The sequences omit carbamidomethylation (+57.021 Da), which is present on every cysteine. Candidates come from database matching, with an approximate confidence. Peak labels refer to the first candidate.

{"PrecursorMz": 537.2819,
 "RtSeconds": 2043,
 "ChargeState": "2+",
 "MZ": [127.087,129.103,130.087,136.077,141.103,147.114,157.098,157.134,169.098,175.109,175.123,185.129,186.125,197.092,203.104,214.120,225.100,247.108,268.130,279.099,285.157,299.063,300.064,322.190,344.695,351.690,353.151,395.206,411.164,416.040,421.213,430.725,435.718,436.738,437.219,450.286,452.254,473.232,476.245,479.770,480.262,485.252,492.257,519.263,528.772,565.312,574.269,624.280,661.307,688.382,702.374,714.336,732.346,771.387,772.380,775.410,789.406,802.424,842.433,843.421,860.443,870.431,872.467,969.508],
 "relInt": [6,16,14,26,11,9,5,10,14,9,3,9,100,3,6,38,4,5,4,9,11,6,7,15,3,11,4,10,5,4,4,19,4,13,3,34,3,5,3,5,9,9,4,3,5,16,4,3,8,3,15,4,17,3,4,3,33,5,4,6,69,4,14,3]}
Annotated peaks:
- y1 +K, 147.114
- y3 +FR, 450.286
- y4 +D, 565.312
- y5 +H, 702.374
- y5++, 351.690
- y6 +S, 789.406
- y6++, 395.206
- y7 +A, 860.443
- y7++, 430.725
- y8++ +V, 480.262
- b2 +NV, 214.120
- b3 +A, 285.157
- b6 +SHD, 624.280
- y1-H2O, 129.103
- y1-NH3, 130.087
- y6-NH3, 772.380
- y7-H2O, 842.433
- y7-NH3, 843.421
- b2-NH3, 197.092
- b3-NH3, 268.130
- a2, 186.125
- p-NH3++, 528.772
- SH internal, 225.100
- ASHD internal, 411.164
Interpretation: NVASHDFRK
Confidence in the match: 99%
Modifications: none
Calculated mass: 1072.5414 Da
Bond coverage: 7 of 8
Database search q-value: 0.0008
Source protein: Egg-specific protein (693022, Q17219)
Position in protein: 457-465
Organism: Bombyx mori
Measured neutral mass: 1072.549 Da
Cleavage: one end was not made by the enzyme
Order taken from the database: F7-R8

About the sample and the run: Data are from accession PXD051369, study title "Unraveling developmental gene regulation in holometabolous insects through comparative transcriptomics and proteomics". Sampled organism(s): Bombyx mori. Conditions of this sample: material: whole animal; time: egg, freshly laid (white); stage: egg. The protein sample was treated with trypsin for digestion. Measured on Orbitrap Exploris 480 (HCD).